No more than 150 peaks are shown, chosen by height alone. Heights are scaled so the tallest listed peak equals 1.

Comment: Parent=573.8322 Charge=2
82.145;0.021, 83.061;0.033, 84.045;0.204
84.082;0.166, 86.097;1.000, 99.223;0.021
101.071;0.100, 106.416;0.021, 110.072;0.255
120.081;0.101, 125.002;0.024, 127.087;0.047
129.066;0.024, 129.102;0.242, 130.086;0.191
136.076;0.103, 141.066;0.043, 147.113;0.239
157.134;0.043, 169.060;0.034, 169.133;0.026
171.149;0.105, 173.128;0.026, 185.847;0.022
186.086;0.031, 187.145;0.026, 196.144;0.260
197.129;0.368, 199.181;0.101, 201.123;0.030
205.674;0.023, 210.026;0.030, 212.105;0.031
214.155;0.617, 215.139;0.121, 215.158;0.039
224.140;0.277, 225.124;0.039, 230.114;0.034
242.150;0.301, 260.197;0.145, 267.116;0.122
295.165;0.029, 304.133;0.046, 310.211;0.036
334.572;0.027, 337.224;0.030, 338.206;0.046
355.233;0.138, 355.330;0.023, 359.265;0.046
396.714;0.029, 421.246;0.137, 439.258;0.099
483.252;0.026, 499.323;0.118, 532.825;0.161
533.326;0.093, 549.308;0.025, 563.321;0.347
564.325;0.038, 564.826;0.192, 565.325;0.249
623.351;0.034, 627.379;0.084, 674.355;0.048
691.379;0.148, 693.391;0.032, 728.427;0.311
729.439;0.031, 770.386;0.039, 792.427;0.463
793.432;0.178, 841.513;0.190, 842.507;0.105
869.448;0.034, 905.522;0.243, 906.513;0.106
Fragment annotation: 86.097 immonium L/I, 214.155 a2, 792.427 y7, 197.129 int(IT-18), 563.321 y5, 728.427 y7-64, 242.150 b2, 224.140 b2-18, 565.325 precursor-18^2+i, 129.102 y1-18, 147.113 y1, 84.045 immonium Q-17, 564.826 precursor-18^2, 130.086 y1-17, 841.513 y8-64, 793.432 y7+i, 84.082 immonium K-17, 691.379 y6, 260.197 y2, 355.233 b3, 215.139 int(IT), 499.323 y5-64, 101.071 a1, 439.258 b4-17, 627.379 y6-64, 674.355 y6-17, 304.133 int(GM[+15.9949]V), 338.206 b3-17, 359.265 y3, 215.158 a2+i, 225.124 b2-17, 770.386 b7-18, 564.325 y5+i, 230.114 int(TQ), 869.448 b8-18, 623.351 b6-18, 186.086 int(QG), 212.105 int(TQ-18), 337.224 b3-18, 396.714 y7^2, 187.145 int(IT-28)
Sequence: QLITQGM[+15.9949]VLK (confidence 0.99)
Modified residues: oxidation on M7; Chemical formula: C50H91N13O15S; Calculated monoisotopic mass: 1145.6478 Da; Matched intensity: 73%; Bond coverage: 7 of 9; Measured neutral mass: 1145.650 Da; Stretches of unproven order: Q1-L2, G6-M7

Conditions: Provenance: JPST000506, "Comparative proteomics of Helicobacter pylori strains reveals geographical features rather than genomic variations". Recorded for this sample: organism: Helicobacter pylori. Proteolysis was carried out with trypsin.